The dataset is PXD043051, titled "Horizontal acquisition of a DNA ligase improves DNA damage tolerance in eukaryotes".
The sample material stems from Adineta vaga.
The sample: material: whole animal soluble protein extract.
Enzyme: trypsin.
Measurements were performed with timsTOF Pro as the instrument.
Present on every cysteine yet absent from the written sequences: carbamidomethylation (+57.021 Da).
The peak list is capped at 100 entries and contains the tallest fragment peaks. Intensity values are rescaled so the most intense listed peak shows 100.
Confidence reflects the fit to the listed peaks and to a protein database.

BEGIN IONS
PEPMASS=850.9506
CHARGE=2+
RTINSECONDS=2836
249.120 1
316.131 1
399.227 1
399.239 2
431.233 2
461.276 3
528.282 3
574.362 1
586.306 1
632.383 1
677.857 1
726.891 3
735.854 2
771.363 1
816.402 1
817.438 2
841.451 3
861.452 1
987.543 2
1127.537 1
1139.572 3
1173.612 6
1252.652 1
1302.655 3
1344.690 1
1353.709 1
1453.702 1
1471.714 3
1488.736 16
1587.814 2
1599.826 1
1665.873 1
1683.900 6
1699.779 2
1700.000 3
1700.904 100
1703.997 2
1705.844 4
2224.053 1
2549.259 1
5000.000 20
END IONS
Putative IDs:
#1 IVWEGEGINEIGKEK (0.99)
Formula: C76H121N19O25
Calculated mass: 1699.8781 Da
Precursor mass error: +5.0 ppm
Bonds covered: 9 of 14
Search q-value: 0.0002
Precursor neutral mass: 1699.887 Da
Order not fixed by the main ion series: G5-E6, N9-E10, G12-K15
Peaks accounted for:
- 399.239: b3
- 461.276: y4
- 528.282: b4
- 574.362: y5
- 735.854: y13-H2O++
- 771.363: b7
- 817.438: y7
- 987.543: y9
- 1127.537: b10
- 1173.612: y11
- 1302.655: y12
- 1471.714: y13-NH3
- 1488.736: y13
- 1587.814: y14